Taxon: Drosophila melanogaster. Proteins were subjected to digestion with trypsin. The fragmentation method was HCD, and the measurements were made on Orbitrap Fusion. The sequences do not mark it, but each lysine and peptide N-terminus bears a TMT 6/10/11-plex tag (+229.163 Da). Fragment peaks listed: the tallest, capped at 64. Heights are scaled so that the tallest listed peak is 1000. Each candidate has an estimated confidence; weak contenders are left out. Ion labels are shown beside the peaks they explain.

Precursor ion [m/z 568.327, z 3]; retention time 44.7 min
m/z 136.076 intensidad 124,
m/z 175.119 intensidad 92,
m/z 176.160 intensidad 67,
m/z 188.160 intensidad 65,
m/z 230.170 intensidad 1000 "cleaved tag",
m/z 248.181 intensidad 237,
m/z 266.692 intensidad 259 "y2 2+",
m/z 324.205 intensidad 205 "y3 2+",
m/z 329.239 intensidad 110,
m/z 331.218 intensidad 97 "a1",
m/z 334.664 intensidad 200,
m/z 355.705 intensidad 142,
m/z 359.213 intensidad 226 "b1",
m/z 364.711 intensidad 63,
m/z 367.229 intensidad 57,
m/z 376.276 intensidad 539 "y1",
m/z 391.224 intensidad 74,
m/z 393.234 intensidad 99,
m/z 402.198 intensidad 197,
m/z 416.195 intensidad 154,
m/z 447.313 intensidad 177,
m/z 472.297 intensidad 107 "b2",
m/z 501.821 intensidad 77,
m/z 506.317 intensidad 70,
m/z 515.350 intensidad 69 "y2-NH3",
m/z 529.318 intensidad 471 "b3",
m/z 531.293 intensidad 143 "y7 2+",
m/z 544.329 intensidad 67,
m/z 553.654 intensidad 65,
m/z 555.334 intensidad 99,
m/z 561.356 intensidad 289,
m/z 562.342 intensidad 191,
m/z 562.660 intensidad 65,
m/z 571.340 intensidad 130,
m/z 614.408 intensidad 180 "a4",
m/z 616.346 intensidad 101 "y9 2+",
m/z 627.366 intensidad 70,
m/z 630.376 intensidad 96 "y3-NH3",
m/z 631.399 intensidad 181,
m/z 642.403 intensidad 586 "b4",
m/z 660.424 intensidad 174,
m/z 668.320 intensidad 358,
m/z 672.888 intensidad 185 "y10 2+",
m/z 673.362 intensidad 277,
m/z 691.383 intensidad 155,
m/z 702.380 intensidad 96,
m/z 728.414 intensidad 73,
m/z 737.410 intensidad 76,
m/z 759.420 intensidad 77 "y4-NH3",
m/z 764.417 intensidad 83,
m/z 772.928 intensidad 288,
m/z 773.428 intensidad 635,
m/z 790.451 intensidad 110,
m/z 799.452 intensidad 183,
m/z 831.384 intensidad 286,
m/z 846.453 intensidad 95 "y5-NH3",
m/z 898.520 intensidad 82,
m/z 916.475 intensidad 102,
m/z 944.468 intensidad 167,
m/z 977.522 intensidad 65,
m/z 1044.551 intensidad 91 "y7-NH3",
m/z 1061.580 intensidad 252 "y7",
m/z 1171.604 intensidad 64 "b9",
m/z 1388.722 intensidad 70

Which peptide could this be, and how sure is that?
* ELGLPTSEDRK (confidence 99%)

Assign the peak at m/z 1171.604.
The ion observed at m/z 1171.604 is b9. It represents the first 9 residues (ELGLPTSED), charge 1+.

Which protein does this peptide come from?
Nuclear migration protein nudC (nudC, Q9VVA6), residues 299 to 309.

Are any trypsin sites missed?
Yes, 1; the enzyme did not cut after R10.